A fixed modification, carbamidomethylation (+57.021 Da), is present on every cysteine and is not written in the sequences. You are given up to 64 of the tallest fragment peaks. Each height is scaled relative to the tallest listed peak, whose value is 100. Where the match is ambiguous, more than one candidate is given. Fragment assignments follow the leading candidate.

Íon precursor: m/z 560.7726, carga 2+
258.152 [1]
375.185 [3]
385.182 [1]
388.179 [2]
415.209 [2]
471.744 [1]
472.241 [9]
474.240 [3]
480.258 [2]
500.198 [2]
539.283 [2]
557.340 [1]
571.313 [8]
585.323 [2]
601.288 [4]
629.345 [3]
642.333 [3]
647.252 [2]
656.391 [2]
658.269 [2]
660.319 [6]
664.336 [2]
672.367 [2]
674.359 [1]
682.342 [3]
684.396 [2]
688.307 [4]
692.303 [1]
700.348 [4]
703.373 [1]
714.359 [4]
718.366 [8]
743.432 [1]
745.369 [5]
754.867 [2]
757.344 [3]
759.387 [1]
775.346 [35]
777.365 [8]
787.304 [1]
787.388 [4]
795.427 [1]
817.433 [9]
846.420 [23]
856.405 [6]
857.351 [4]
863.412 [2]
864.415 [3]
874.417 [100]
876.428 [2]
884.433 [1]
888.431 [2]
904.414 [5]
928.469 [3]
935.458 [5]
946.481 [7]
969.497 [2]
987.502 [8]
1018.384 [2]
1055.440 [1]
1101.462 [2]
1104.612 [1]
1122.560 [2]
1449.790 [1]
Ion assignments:
- y6, 718.366
- y7, 817.433
- y8, 946.481
- b6, 660.319
- b7, 775.346
- b7^2, 388.179
- b8, 874.417
- b9, 987.502
- y6-H2O, 700.348
- y8-H2O, 928.469
- b7-H2O, 757.344
- b8-H2O, 856.405
- b9-H2O, 969.497
- a8, 846.420
- int VKED, 472.241
Match: SSEVKEDVID - secure, 99%
Calculated monoisotopic mass: 1119.5295 Da | Error: +1.0 ppm | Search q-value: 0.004 | Source protein: Ca2:Cation Antiporter (CaCA) Family (AM587_10002516, W2MDT9) | Position in protein: 224-233 | Observed mass: 1119.531 Da | Termini: one end was not made by the enzyme

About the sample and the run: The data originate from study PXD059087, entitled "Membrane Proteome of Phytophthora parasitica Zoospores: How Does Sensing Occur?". The sample was obtained from Phytophthora nicotianae. Recorded for this sample: material: zoospore flagella membrane fraction; time: zoospore stage; medium: V8 liquid medium, then 2% water agar for 7 days, zoospores released in water; extract: membrane-enriched (Mem-PER), SDS-PAGE gel band in-gel tryptic digest. The peptides result from digestion with trypsin. The measurements were made on timsTOF Pro.